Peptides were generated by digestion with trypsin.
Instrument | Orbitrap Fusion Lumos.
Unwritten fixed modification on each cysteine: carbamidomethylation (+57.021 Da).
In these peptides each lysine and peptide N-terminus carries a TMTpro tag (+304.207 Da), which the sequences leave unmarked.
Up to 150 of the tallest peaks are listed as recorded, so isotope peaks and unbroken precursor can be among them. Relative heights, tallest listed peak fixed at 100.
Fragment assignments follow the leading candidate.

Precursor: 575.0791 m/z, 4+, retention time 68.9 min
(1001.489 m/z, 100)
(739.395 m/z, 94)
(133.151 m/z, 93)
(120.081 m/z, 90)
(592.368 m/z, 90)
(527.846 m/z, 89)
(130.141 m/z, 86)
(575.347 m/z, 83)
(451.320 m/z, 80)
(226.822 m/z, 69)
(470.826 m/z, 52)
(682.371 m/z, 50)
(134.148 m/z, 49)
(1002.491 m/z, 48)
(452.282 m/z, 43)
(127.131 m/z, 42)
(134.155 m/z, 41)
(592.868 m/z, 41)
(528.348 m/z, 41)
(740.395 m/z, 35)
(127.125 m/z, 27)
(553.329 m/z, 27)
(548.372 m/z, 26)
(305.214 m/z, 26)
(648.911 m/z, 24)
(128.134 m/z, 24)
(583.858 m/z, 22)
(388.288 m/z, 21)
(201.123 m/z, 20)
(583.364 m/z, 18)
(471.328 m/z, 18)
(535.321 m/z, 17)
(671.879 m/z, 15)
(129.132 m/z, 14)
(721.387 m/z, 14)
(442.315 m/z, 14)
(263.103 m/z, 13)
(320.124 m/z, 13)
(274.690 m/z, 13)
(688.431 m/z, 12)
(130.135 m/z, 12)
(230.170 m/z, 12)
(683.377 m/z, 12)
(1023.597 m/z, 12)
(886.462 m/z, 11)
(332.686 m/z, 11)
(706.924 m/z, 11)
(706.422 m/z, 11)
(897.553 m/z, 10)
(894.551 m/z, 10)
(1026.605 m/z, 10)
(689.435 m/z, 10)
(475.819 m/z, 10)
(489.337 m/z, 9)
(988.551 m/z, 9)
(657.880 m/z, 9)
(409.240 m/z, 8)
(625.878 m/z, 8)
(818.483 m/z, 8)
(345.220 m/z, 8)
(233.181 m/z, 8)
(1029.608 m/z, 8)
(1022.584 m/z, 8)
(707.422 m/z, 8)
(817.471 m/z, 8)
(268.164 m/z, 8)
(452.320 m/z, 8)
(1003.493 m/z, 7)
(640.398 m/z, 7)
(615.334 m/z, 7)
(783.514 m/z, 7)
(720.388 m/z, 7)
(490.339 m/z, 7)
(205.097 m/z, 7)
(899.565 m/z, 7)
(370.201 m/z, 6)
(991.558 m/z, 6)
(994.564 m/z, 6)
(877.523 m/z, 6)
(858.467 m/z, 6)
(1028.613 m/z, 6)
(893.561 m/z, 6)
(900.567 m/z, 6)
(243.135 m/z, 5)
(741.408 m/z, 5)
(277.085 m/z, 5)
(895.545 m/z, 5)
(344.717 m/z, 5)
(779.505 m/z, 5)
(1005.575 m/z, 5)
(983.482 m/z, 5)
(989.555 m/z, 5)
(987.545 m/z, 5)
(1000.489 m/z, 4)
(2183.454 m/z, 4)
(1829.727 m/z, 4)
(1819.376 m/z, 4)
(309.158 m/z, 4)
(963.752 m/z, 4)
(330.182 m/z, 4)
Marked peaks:
451.320,y1
442.315,y2^2
470.826,y3^2
527.846,y4^2
592.368,y5^2
648.911,y6^2
706.422,y7^2
452.282,b1
553.329,b2
682.371,b3
739.395,b4
886.462,b5
1001.489,b6
583.364,y5-18^2
583.858,y5-17^2
640.398,y6-17^2
535.321,b2-18
721.387,b4-18
983.482,b6-18
858.467,a5
205.097,int GF
243.135,int IE
263.103,int FD
320.124,int GFD
120.081,Imm-F
305.214,tag ion
127.125,reporter ion
127.131,reporter ion
128.134,reporter ion
129.132,reporter ion
130.135,reporter ion
130.141,reporter ion
133.151,reporter ion
134.148,reporter ion
134.155,reporter ion
452.320,y1 M+1
471.328,y3^2 M+1
528.348,y4^2 M+1
592.868,y5^2 M+1
683.377,b3 M+1
706.924,y7^2 M+1
707.422,y7^2 M+2
740.395,b4 M+1
1002.491,b6 M+1
1003.493,b6 M+2
Candidate sequences: {"FTEGFDIENGKK": "99%"}
Elemental formula: C86[13C]21H168N18[15N]6O30; Theoretical neutral mass: 2296.2885 Da; Precursor error: -0.5 ppm; Share of listed intensity explained: 72%; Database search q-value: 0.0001